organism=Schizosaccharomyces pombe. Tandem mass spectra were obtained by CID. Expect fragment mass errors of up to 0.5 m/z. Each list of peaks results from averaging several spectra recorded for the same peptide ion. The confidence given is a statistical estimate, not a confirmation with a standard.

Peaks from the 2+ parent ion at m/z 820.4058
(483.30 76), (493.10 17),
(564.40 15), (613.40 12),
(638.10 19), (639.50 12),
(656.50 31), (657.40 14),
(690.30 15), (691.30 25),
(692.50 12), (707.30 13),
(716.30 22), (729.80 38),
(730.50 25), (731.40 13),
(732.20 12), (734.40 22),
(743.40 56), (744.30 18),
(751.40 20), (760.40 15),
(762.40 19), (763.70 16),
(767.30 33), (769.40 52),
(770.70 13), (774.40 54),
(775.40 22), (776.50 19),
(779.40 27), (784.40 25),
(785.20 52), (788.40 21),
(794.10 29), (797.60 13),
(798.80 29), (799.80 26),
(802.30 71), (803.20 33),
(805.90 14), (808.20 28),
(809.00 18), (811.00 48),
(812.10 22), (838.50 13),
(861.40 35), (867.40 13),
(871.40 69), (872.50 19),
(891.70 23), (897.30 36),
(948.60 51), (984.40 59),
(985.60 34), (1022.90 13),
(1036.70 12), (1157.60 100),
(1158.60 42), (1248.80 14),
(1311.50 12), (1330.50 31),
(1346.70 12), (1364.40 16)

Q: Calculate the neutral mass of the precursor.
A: Using (m/z − 1.00728) × 2, the mass is 1638.797 Da.

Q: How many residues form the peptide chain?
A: Number of residues: 13.

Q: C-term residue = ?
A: Y (tyrosine).

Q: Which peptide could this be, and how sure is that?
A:
#1 YIDTYLKPYPGFY (very strong)

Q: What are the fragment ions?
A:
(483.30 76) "y4", (493.10 17) "b4",
(564.40 15) "unassigned", (613.40 12) "unassigned",
(638.10 19) "unassigned", (639.50 12) "unassigned",
(656.50 31) "b5 or b11^2", (657.40 14) "unassigned",
(690.30 15) "unassigned", (691.30 25) "unassigned",
(692.50 12) "unassigned", (707.30 13) "unassigned",
(716.30 22) "unassigned", (729.80 38) "unassigned",
(730.50 25) "unassigned", (731.40 13) "unassigned",
(732.20 12) "unassigned", (734.40 22) "unassigned",
(743.40 56) "y6", (744.30 18) "y6 iso1",
(751.40 20) "b6-H2O", (760.40 15) "unassigned",
(762.40 19) "unassigned", (763.70 16) "unassigned",
(767.30 33) "unassigned", (769.40 52) "b6",
(770.70 13) "unassigned", (774.40 54) "unassigned",
(775.40 22) "unassigned", (776.50 19) "unassigned",
(779.40 27) "unassigned", (784.40 25) "unassigned",
(785.20 52) "unassigned", (788.40 21) "unassigned",
(794.10 29) "unassigned", (797.60 13) "unassigned",
(798.80 29) "unassigned", (799.80 26) "unassigned",
(802.30 71) "unassigned", (803.20 33) "unassigned",
(805.90 14) "unassigned", (808.20 28) "unassigned",
(809.00 18) "unassigned", (811.00 48) "unassigned",
(812.10 22) "unassigned", (838.50 13) "unassigned",
(861.40 35) "unassigned", (867.40 13) "unassigned",
(871.40 69) "y7", (872.50 19) "y7 iso1",
(891.70 23) "unassigned", (897.30 36) "b7",
(948.60 51) "unassigned", (984.40 59) "y8",
(985.60 34) "y8 iso1", (1022.90 13) "unassigned",
(1036.70 12) "unassigned", (1157.60 100) "b9",
(1158.60 42) "b9 iso1", (1248.80 14) "y10",
(1311.50 12) "b11", (1330.50 31) "unassigned",
(1346.70 12) "y11-NH3", (1364.40 16) "unassigned"